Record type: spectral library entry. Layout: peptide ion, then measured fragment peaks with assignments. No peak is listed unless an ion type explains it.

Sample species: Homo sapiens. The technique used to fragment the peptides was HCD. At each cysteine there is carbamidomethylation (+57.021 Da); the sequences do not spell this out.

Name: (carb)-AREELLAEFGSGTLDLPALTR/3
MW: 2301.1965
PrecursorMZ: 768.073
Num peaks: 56
102.056 9 E immonium
120.081 53 F immonium
131.082 3 internal GT-CO
141.102 3 internal PA-CO
145.061 3 internal GS
159.077 3 internal GT
169.098 4 internal PA
173.093 4 internal AE-CO
175.120 12 y1
185.130 6 internal LA
187.145 6 internal TL-CO
199.181 3 internal LL-CO
201.088 11 internal AE
201.124 4 internal LD-CO
205.098 5 internal FG
215.140 6 internal TL
227.177 4 internal LL
229.118 4 internal LD
241.083 6 internal EE-H2O
259.093 4 internal EE
274.120 3 internal FGS-H2O
276.167 9 y2
279.175 15 y5(2+)
282.181 3 internal LPA
292.131 3 internal FGS
314.173 5 internal LAE
335.715 3 y6(2+)
354.168 3 internal EEL-H2O
372.179 6 internal EEL
389.254 5 y3
460.291 7 y4
540.315 5 y5-NH3
557.342 100 y5
591.827 3 y12-H2O(2+)
625.288 3 b5-NH3
642.312 20 b5
665.363 7 y13-H2O(2+)
670.427 42 y6
738.372 3 b6-NH3
755.396 16 b6
765.398 3 y15-H2O(2+)
785.453 72 y7
826.435 11 b7
898.538 27 y8
955.476 11 b8
999.588 12 y9
1038.599 4 y10-H2O
1056.608 18 y10
1102.543 3 b9
1125.629 4 y11-H2O
1143.643 8 y11
1182.649 9 y12-H2O
1200.662 13 y12
1329.728 5 y13-H2O
1347.727 5 y13
1458.772 3 y14-H2O
Conf.: secure

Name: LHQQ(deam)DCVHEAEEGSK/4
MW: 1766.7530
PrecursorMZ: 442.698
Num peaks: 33
110.072 100 H immonium
129.103 52 y1-H2O
130.087 29 y1-NH3
147.114 36 y1
183.077 5 internal EA-H2O
201.088 5 internal EA
216.136 13 y2-H2O
223.157 2 a2
234.146 20 y2
237.136 18 internal VH
239.116 4 internal HE-CO
249.099 17 internal HE-H2O
251.151 19 b2
266.127 22 y5-H2O(2+)
267.109 13 internal HE
273.158 9 y3-H2O
291.168 66 y3
366.180 7 internal VHE
379.213 6 b3
402.201 39 y4-H2O
420.210 24 y4
434.695 7 y8-H2O(2+)
501.715 2 b8-NH3(2+)
531.249 11 y5-H2O
549.258 8 y5
574.750 4 b9(2+)
602.273 6 y6-H2O
620.291 26 y6
731.323 18 y7-H2O
749.337 30 y7
766.294 4 b6-NH3
882.387 6 b7
886.391 11 y8
Conf.: probable
Not ruled out: LHQ(deam)QDCVHEAEEGSK, outside chance

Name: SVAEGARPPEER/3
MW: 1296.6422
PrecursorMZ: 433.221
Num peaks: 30
112.088 2 R-NH3 immonium
129.067 1 internal GA
157.109 2 y1-H2O
158.093 2 y1-NH3
159.114 100 a2
173.093 7 internal AE-CO
175.120 25 y1
187.109 22 b2
201.088 6 internal AE
227.105 2 internal PE
258.110 3 internal AEG
258.146 2 b3
285.168 6 internal GAR
286.149 2 y2-H2O
287.135 3 y2-NH3
304.163 55 y2
314.160 3 y5(2+)
324.157 3 internal PPE
329.148 1 internal AEGA
414.213 1 internal EGAR
453.200 2 internal PPEE
456.241 20 y8(2+)
511.756 2 y9-H2O(2+)
512.254 2 y4-H2O
520.763 6 y9(2+)
530.260 4 y4
556.281 39 y10(2+)
627.313 27 y5
766.389 1 y6-NH3
894.447 5 y8-NH3
Conf.: secure